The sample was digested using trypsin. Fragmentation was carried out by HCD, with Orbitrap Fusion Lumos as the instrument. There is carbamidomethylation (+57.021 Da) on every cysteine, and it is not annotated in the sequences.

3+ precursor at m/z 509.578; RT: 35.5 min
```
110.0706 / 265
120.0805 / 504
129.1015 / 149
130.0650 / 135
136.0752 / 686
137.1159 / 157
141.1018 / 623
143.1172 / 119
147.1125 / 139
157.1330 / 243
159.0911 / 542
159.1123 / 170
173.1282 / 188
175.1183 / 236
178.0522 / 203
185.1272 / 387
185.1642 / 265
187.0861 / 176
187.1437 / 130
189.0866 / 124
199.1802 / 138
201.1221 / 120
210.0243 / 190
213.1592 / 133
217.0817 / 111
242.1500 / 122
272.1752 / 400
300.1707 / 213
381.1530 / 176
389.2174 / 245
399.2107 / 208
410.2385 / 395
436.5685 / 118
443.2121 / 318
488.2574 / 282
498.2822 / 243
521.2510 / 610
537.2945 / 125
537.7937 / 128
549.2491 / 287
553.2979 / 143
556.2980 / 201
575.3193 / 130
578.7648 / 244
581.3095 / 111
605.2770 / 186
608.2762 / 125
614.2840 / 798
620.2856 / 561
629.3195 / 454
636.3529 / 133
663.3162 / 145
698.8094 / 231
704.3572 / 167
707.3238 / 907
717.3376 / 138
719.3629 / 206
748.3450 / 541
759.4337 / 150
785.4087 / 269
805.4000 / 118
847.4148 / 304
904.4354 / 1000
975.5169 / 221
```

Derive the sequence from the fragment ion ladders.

From precursor m/z 509.578 and charge 3+, the neutral mass comes to 1525.712 Da.

y fragments, read from the C-terminus, starting with one water and one proton (19.018):
y1 185.1272: +166.1094 = R(+10.01)
y2 242.1500: +57.0228 = G
y3 389.2174: +147.0674 = F
y4 549.2491: +160.0317 = C(+57.02)
y5 620.2856: +71.0365 = A
y6 748.3450: +128.0594 = Q
y7 847.4148: +99.0698 = V
y8 904.4354: +57.0206 = G
Final y -> MH+: 622.28 = residues left unassigned

So far the sequence reads [622.28]GVQACFGR[+10.0083], with masses in place of the unread parts.

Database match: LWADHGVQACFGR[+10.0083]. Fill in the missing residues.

Gap 622.28 -> LWADH (622.286)
Peptide mass: 1525.712 Da (calculated).

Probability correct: 99%
Matched peaks: y1 185.1272; y2 242.1500; y3 389.2174; y4 549.2491; y5 620.2856; y6 748.3450; y7 847.4148; y8 904.4354; y9^2 521.2510; y10^2 578.7648; y11^2 614.2840; y12^2 707.3238; b2 300.1707; y12-17^2 698.8094; a2 272.1752; internal ADHG 381.1530; imm H 110.0706; imm F 120.0805; imm W 159.0911